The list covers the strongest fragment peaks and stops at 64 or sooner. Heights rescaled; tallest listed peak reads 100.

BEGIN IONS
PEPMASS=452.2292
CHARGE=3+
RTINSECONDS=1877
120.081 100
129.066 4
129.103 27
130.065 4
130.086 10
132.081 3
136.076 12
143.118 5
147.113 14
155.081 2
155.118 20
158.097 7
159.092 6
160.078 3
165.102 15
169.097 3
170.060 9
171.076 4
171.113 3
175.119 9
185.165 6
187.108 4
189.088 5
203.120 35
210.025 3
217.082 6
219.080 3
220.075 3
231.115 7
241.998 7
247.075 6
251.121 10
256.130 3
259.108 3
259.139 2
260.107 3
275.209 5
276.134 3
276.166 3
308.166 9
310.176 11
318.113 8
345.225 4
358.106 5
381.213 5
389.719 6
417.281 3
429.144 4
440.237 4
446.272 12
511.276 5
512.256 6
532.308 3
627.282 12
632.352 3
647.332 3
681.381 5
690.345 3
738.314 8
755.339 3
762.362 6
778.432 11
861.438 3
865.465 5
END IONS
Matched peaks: 175.119 y1, 440.237 y3, 511.276 y4, 681.381 y6, 778.432 y7, 389.719 y7²⁺, 865.465 y8, 231.115 b2, 203.120 a2
Call: VMVC[Carbamidomethyl]SPGLAHQR
Confidence: confident
Also possible: none close
PTMs: carbamidomethylation on C4
Explained intensity: 17%
Bonds covered: 7 of 11
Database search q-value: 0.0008
Observed mass: 1353.666 Da
Order not fixed by the main ion series: V1-M2, V3-C4, G7-L8, H10-Q11
Another precursor seems to contribute: FMTDVDDDAAKK [z=3] - 147.113 y1, 275.209 y2, 417.281 y4, 532.308 y5, 647.332 y6, 762.362 y7, 861.438 y8

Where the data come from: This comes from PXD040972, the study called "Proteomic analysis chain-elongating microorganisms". Proteins were subjected to digestion with trypsin. Acquisition: HCD on Q Exactive.